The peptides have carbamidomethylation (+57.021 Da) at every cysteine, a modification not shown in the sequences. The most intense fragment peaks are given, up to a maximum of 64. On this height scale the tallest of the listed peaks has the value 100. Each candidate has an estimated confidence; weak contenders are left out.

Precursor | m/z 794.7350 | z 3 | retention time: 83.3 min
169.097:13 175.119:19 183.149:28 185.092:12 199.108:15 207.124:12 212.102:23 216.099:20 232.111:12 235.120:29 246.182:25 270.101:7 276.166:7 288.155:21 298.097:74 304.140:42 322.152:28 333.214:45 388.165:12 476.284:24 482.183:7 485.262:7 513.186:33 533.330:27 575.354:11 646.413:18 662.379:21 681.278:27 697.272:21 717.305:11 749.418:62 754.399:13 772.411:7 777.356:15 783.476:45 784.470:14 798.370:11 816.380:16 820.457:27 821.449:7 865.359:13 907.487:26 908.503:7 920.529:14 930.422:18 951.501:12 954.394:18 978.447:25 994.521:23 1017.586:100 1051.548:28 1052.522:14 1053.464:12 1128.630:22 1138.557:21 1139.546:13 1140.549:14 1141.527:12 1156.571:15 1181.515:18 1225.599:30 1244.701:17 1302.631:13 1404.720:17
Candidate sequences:
1. SPHCTNPALCVQPHHITVSVK	0.99
Monoisotopic mass: 2381.1733 Da
Explained intensity: 39%
Bond coverage: 14 of 20
Species: Homo sapiens
Neutral mass: 2381.183 Da
Ions assigned:
m/z 185.092: b2
m/z 246.182: y2
m/z 288.155: internal-TVS
m/z 304.140: b3-H2O
m/z 322.152: b3
m/z 333.214: y3
m/z 388.165: internal-CVQ
m/z 482.183: b4
m/z 485.262: internal-PHHI
m/z 513.186: internal-HCTN
m/z 533.330: y5
m/z 646.413: y6
m/z 697.272: b6
m/z 783.476: y7
m/z 865.359: b8
m/z 920.529: y8
m/z 978.447: b9
m/z 1017.586: y9
m/z 1128.630: y10-NH3
m/z 1244.701: y11

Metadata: Origin (species): Homo sapiens. The sample: material: cell line; strain: OVCAR3. Peptides were generated by digestion with trypsin. Method used for fragmentation: HCD.